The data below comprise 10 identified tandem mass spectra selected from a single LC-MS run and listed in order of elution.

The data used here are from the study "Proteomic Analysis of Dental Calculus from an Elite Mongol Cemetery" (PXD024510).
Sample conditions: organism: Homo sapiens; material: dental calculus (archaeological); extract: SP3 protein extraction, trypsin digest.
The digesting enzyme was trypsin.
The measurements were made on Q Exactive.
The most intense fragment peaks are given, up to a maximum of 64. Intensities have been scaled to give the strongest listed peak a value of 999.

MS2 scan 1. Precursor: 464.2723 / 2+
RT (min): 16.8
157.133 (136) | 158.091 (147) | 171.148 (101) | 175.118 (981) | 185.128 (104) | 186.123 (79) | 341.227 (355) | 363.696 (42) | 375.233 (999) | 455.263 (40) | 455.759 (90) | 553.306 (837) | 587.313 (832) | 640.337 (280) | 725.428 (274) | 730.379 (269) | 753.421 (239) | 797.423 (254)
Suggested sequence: LARPDSLR - 95%
Bond coverage: 5 of 7
Observed mass: 926.530 Da
Order taken from the database: L1-A2, P4-D5
Peaks accounted for: 157.133: a2, 158.091: y1-NH3, 175.118: y1, 185.128: b2, 341.227: b3, 363.696: y6-NH3++, 375.233: y3, 455.263: parent-H2O++, 455.759: parent-NH3++, 553.306: b5, 587.313: y5, 640.337: b6, 725.428: a7, 753.421: b7, 797.423: y7-NH3

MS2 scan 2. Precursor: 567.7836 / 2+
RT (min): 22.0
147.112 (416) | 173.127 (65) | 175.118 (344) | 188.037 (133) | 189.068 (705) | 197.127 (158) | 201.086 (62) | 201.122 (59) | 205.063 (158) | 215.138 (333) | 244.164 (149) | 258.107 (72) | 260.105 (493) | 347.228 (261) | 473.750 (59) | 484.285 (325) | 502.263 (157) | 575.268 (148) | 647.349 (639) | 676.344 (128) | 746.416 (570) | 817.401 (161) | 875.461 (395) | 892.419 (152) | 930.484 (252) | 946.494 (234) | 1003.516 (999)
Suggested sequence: MGAEVYHSLK - 99%
Bond coverage: 8 of 9
Observed mass: 1133.553 Da
Order taken from the database: S8-L9
Peaks accounted for: 147.112: y1, 173.127: int. SL-CO, 189.068: b2, 201.086: int. AE, 201.122: int. SL, 258.107: int. GAE, 260.105: b3, 347.228: y3, 473.750: y8++, 484.285: y4, 502.263: y9++, 647.349: y5, 746.416: y6, 875.461: y7, 946.494: y8, 1003.516: y9

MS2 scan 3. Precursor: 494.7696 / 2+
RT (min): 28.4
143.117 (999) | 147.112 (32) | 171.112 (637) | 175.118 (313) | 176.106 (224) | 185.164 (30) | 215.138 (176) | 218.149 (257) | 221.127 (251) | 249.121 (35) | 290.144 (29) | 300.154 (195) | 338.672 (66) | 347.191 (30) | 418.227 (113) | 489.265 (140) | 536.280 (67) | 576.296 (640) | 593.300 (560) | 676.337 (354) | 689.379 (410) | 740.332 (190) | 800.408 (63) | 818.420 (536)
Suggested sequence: GLELSAAEAK - 99%
Bond coverage: 8 of 9
Observed mass: 987.525 Da
Order taken from the database: G1-L2
Peaks accounted for: 143.117: a2, 147.112: y1, 171.112: b2, 218.149: y2, 300.154: b3, 347.191: y3, 418.227: y4, 489.265: y5, 576.296: y6, 689.379: y7, 800.408: y8-H2O, 818.420: y8

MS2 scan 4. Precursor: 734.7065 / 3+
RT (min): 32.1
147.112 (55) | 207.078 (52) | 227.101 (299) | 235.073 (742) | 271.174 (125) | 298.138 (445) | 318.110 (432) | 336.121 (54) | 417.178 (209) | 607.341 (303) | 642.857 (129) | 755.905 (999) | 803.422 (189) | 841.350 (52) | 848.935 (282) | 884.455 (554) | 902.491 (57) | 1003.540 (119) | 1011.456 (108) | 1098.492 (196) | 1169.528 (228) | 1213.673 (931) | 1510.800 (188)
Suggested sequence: M[+15.9949]STVAGEPEAPLTVNKEDVAK - 99%
Bond coverage: 11 of 20
Observed mass: 2201.098 Da
Order taken from the database: M1-S2, G6-E7, P8-E9, P11-L12, N15-A20
Peaks accounted for: 147.112: y1, 207.078: a2, 227.101: int. EP, 235.073: b2, 298.138: int. PEA, 318.110: b3-H2O, 336.121: b3, 417.178: b4-H2O, 607.341: y11++, 642.857: y12++, 755.905: y14++, 803.422: y7, 848.935: y16++, 884.455: y17++, 902.491: y8, 1003.540: y9, 1213.673: y11, 1510.800: y14

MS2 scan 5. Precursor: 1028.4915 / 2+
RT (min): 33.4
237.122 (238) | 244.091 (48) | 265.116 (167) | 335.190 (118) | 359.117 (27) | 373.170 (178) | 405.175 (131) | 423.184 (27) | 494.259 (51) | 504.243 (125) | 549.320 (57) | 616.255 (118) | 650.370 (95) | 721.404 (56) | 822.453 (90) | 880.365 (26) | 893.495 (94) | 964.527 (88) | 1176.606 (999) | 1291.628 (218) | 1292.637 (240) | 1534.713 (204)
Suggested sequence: TYTGVDQDPDAATATTLSTK - 99%
Bond coverage: 12 of 19
Observed mass: 2054.968 Da
Order taken from the database: T1-Y2, T3-G4, D6-Q7, P9-D10, T16-L17, S18-K20
Peaks accounted for: 237.122: a2, 244.091: int. DQ, 265.116: b2, 335.190: y3, 359.117: int. DQD, 373.170: int. TGVD, 405.175: b4-H2O, 423.184: b4, 504.243: b5-H2O, 549.320: y5, 650.370: y6, 721.404: y7, 822.453: y8, 880.365: b8, 893.495: y9, 964.527: y10, 1176.606: y12, 1291.628: y13, 1292.637: y13 isotope, 1534.713: y15

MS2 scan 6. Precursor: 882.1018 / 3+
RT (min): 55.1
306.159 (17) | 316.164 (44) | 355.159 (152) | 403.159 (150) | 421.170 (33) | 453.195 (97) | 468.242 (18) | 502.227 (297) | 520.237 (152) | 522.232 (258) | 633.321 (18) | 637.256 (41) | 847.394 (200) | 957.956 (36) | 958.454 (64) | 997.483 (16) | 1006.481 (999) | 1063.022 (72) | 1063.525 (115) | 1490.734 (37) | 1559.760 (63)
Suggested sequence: ADFSVIPPEEPATSEKVPIDSEMR - 90%
Bond coverage: 9 of 23
Observed mass: 2643.284 Da
Order taken from the database: A1-S4, P8-E10, P11-V17, P18-I19, S21-E22, M23-R24
Peaks accounted for: 306.159: y2, 403.159: b4-H2O, 421.170: b4, 453.195: int. PPEE, 502.227: b5-H2O, 520.237: b5, 522.232: y4, 633.321: b6, 637.256: y5, 847.394: y7, 957.956: y17++, 958.454: y17++ isotope, 997.483: y18-H2O++, 1006.481: y18++, 1063.022: y19++, 1063.525: y19++ isotope, 1559.760: y14

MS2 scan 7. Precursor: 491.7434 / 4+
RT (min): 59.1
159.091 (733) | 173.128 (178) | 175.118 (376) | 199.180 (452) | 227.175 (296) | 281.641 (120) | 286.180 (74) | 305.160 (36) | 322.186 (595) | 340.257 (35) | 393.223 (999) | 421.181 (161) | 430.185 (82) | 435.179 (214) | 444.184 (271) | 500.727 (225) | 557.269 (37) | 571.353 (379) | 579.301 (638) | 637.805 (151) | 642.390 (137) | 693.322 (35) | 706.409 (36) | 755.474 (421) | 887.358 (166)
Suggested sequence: EDSDRFHLLSGQWAFR - 90%
Bond coverage: 7 of 15
Observed mass: 1962.944 Da
Order taken from the database: E1-H7, S10-Q12
Peaks accounted for: 159.091: Imm-W, 175.118: y1, 199.180: int. LL-CO, 227.175: int. LL, 281.641: y4-NH3++, 305.160: y2-NH3, 322.186: y2, 393.223: y3, 435.179: b7-H2O++, 444.184: b7++, 500.727: b8++, 557.269: b9++, 579.301: y4, 693.322: b12++, 887.358: b7

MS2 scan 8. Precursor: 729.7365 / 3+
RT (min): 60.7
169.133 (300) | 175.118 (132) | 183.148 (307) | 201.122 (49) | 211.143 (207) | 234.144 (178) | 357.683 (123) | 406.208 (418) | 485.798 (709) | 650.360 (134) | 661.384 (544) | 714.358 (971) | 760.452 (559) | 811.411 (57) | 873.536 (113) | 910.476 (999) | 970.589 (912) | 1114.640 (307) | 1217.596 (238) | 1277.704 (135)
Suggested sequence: RPVM[+15.9949]VDPVYGSPLVSQLVSK - 90%
Bond coverage: 9 of 19
Observed mass: 2186.188 Da
Order taken from the database: R1-D6, G10-S11, S15-V18, S19-K20
Peaks accounted for: 183.148: int. PL-CO, 211.143: int. PL, 234.144: y2, 357.683: b6++, 406.208: b7++, 485.798: y9++, 650.360: b6-CH4SO, 661.384: y6, 714.358: b6, 760.452: y7, 811.411: b7, 873.536: y8, 910.476: b8, 970.589: y9, 1114.640: y11, 1217.596: b11, 1277.704: y12

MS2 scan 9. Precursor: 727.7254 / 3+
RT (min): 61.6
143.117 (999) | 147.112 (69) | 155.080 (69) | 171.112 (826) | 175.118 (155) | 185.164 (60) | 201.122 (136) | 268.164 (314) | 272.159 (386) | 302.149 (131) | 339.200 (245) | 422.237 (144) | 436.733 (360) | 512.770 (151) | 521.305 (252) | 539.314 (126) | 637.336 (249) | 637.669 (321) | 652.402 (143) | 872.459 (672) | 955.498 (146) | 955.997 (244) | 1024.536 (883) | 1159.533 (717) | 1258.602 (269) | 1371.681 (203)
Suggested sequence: GITPGLATVLVGDDPASHAYVK - 90%
Bond coverage: 8 of 21
Observed mass: 2180.154 Da
Order taken from the database: G1-I2, P4-L6, A7-V9, G12-D14, P15-V21
Peaks accounted for: 143.117: a2, 147.112: y1, 155.080: int. PG, 171.112: b2, 201.122: int. TV, 268.164: int. PGL, 272.159: b3, 339.200: int. PGLA, 436.733: y8++, 521.305: b6-H2O, 539.314: b6, 637.336: y19+++, 637.669: y19+++ isotope, 872.459: y8, 955.498: y19++, 955.997: y19++ isotope, 1159.533: y11, 1258.602: y12, 1371.681: y13

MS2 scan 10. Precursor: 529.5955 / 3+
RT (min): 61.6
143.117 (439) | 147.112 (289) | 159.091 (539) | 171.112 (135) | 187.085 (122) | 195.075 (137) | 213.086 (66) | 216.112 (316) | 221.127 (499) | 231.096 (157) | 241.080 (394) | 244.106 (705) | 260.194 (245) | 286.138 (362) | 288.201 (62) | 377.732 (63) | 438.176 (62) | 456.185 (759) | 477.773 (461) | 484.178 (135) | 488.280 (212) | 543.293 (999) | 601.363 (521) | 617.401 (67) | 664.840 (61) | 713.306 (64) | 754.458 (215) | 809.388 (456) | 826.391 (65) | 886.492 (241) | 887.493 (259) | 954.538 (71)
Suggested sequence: EEGWMAEHMLILK - 99%
Bond coverage: 7 of 12
Observed mass: 1585.765 Da
Order taken from the database: G3-W4, A6-E7, M9-I11
Peaks accounted for: 147.112: y1, 159.091: Imm-W, 216.112: int. GW-CO, 231.096: a2, 241.080: b2-H2O, 244.106: int. GW, 260.194: y2, 377.732: y6++, 477.773: y8++, 484.178: b4-H2O, 543.293: y9++, 617.401: y5, 664.840: y11++, 754.458: y6, 954.538: y8